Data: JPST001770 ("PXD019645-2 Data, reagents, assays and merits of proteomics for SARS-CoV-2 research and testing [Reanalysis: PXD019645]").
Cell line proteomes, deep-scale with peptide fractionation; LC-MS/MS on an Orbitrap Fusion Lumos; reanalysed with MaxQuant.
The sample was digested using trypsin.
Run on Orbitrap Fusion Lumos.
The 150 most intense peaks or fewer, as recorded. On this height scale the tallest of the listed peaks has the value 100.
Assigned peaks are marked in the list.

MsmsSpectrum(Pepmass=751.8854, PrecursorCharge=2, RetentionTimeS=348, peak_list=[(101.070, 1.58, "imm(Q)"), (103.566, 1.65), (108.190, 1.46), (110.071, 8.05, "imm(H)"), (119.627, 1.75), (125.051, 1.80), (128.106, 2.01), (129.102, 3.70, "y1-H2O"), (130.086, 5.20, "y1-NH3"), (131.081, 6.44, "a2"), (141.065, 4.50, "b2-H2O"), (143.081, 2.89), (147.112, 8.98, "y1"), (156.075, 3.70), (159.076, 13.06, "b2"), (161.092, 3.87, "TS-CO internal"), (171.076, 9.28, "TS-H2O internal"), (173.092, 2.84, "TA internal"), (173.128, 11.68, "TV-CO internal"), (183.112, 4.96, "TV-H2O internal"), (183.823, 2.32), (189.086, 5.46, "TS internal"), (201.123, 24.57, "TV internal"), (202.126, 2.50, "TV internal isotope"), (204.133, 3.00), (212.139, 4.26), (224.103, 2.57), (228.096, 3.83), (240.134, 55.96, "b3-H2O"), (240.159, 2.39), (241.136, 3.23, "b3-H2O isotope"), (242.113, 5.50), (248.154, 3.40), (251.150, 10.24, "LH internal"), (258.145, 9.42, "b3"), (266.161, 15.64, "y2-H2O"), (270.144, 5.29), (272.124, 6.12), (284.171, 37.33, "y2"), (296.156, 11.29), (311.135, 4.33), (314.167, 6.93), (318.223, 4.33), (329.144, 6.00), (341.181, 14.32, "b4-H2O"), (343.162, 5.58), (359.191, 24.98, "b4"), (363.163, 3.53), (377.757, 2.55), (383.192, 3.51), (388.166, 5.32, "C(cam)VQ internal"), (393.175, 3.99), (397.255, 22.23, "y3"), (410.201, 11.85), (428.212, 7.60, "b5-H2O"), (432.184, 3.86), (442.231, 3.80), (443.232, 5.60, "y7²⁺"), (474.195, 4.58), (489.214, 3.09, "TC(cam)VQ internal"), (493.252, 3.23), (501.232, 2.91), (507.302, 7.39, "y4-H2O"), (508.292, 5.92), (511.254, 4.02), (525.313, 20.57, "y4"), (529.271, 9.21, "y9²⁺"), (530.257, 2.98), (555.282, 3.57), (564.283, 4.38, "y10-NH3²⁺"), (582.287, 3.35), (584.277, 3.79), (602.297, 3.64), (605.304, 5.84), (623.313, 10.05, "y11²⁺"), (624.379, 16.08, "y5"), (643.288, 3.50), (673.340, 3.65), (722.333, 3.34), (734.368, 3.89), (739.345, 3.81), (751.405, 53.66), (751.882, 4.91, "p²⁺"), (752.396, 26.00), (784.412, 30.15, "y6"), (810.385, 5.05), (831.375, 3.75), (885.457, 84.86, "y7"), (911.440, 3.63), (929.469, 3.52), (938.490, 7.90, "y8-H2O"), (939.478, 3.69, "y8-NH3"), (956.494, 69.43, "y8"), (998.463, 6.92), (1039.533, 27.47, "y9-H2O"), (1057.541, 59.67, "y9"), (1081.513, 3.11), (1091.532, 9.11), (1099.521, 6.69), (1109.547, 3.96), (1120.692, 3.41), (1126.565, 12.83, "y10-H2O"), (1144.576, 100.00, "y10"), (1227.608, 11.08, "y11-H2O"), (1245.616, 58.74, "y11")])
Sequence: GTVTSTATC(cam)VQLHK [firm]
PTMs: carbamidomethylation on C9
Molecular formula: C62H107N19O22S
Calculated monoisotopic mass: 1501.7559 Da
Precursor mass error: +0.2 ppm
Intensity explained: 73%
Bond coverage: 12 of 13